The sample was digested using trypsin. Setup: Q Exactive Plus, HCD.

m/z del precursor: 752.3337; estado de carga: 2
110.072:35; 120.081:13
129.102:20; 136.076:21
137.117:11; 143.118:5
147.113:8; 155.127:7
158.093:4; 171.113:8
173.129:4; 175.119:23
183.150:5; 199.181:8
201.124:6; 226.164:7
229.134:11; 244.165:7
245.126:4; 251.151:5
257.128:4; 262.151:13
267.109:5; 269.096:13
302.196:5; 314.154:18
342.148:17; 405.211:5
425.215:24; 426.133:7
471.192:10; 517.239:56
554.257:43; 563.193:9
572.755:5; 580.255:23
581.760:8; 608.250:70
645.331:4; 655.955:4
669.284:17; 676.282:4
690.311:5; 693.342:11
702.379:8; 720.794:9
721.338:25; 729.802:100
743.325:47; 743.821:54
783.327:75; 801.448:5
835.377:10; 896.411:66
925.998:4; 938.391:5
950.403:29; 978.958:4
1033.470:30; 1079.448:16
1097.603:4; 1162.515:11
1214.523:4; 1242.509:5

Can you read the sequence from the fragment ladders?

The precursor, m/z 752.3337 with charge state 2+, has neutral mass 1502.653 Da.

Stepping through the y ions from the C-terminus, beginning from water plus a proton (19.018):
y1 175.119: +156.101 = R
y2 262.151: +87.032 = S
y3 425.215: +163.064 = Y
y4 554.257: +129.042 = E
y5 669.284: +115.027 = D
y6 783.327: +114.043 = N
y7 896.411: +113.084 = L/I
y8 1033.470: +137.059 = H
y9 1162.515: +129.045 = E
Taking the last y ion from MH+ leaves 341.15 = a gap, perhaps C(+125.05) + L/I

Start at 1.007 (a proton) and follow the b series from the N-terminus:
b2 342.148: +341.141 = a gap, perhaps C(+125.05) + L/I
b3 471.192: +129.044 = E
b4 608.250: +137.058 = H
b5 721.338: +113.088 = L/I
b6 835.377: +114.039 = N
b7 950.403: +115.026 = D
b8 1079.448: +129.045 = E
b9 1242.509: +163.061 = Y
Step from the final b ion to the whole peptide (MH+ - H2O): 243.14 = a gap, perhaps D + K, or R + S

These steps get as far as [gap 341.141]EHLNDEYSR, leaving the gaps open. I and L are not distinguished.

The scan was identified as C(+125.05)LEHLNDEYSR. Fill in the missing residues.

C(+125.05)L accounts for the 341.141 gap (calc. 341.141).
Peptide mass: 1502.646 Da (calculated).

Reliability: 0.99
Fragment assignments: 175.119 y1+ +R | 262.151 y2+ +S | 425.215 y3+ +Y | 554.257 y4+ +E | 669.284 y5+ +D | 783.327 y6+ +N | 896.411 y7+ +L | 1033.470 y8+ +H | 517.239 y8++ | 1162.515 y9+ +E | 581.760 y9++ | 342.148 b2+ +C(+125.05)L | 471.192 b3+ +E | 608.250 b4+ +H | 721.338 b5+ +L | 835.377 b6+ +N | 950.403 b7+ +D | 1079.448 b8+ +E | 1242.509 b9+ +Y | 158.093 y1-NH3+ | 245.126 y2-NH3+ | 572.755 y9-H2O++ | 314.154 a2+ | 580.255 a4+ | 693.342 a5+ | 1214.523 a9+ | 743.325 prec-H2O++ | 743.821 prec-NH3++ | 251.151 int HL | 267.109 int EH | 110.072 immonium H | 136.076 immonium Y